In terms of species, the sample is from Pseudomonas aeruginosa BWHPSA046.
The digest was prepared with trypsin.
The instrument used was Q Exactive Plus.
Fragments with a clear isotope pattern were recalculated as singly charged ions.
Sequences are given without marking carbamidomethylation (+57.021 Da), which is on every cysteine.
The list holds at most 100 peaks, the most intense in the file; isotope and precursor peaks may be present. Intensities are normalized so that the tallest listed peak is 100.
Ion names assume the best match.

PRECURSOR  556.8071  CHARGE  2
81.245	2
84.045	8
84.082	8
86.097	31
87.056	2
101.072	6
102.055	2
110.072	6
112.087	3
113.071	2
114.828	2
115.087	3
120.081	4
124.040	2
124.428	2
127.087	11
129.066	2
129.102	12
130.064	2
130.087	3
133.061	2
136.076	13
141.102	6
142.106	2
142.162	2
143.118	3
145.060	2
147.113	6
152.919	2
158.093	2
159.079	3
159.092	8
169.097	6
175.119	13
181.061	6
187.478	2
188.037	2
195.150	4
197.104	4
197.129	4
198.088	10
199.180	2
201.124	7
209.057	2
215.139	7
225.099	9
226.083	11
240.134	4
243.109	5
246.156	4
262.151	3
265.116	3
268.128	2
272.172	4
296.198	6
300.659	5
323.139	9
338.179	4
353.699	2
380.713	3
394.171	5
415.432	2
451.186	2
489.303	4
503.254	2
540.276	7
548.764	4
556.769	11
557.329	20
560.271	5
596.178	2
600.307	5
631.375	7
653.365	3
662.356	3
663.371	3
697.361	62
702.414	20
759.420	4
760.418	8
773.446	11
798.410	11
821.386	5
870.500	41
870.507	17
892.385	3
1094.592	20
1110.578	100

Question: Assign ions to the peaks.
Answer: y1+ 147.113, y5+ 489.303, y7+ 631.375, y8+ 702.414, y9+ 773.446, y10+ 870.507, b2+ 243.109, y1-H2O+ 129.102, y1-NH3+ 130.087, y2-NH3+ 201.124, b2-H2O+ 225.099, b2-NH3+ 226.083, b3-NH3+ 323.139, b4-NH3+ 394.171, a1+ 101.072, PAA internal 240.134, imm. Q-NH3 84.045, imm. K-NH3 84.082, imm. L/I 86.097, imm. N 87.056

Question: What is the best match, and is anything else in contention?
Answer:
  QNPAAAATGLAK (very strong, 99%)